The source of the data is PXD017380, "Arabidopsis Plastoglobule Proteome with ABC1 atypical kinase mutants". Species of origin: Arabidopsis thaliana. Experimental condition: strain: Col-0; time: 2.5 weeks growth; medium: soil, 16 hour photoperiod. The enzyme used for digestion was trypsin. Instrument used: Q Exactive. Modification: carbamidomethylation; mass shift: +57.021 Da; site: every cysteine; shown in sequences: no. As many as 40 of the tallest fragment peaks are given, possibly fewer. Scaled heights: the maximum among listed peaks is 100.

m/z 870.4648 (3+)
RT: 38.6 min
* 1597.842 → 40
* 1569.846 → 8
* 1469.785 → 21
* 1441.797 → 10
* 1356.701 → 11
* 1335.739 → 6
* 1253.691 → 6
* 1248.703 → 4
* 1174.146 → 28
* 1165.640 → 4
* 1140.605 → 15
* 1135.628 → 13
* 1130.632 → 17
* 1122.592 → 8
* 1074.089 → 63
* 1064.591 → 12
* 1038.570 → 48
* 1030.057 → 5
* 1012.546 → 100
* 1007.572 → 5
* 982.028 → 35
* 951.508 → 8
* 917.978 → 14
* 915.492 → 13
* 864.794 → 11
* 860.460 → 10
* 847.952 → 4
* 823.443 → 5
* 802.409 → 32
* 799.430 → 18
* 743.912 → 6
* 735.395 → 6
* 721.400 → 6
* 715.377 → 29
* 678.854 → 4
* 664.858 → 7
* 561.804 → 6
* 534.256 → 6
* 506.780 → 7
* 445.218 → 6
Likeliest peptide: DFSLALKDRFYIQPLSPTEAAAR 99%
Modifications: none
Formula: C119H185N31O35
Monoisotopic mass: 2608.3649 Da
Precursor mass error: +2.9 ppm
Explained intensity: 88%
Cleavages seen: 13 of 22
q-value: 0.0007
Precursor neutral mass: 2608.373 Da
Peak assignments: 506.780 [y10(2+)]; 534.256 [b5]; 561.804 [y11-H2O(2+)]; 678.854 [b11(2+)]; 715.377 [y7]; 735.395 [b12(2+)]; 799.430 [b13(2+)]; 802.409 [y8]; 847.952 [b14(2+)]; 860.460 [y15(2+)]; 864.794 [parent-NH3(3+)]; 915.492 [y9]; 917.978 [y16(2+)]; 982.028 [y17(2+)]; 1012.546 [y10]; 1030.057 [y18-NH3(2+)]; 1038.570 [y18(2+)]; 1074.089 [y19(2+)]; 1122.592 [y11-H2O]; 1130.632 [y20(2+)]; 1140.605 [y11]; 1165.640 [y21-NH3(2+)]; 1174.146 [y21(2+)]; 1253.691 [y12]; 1356.701 [b11]; 1441.797 [a12]; 1469.785 [b12]; 1569.846 [a13]; 1597.842 [b13]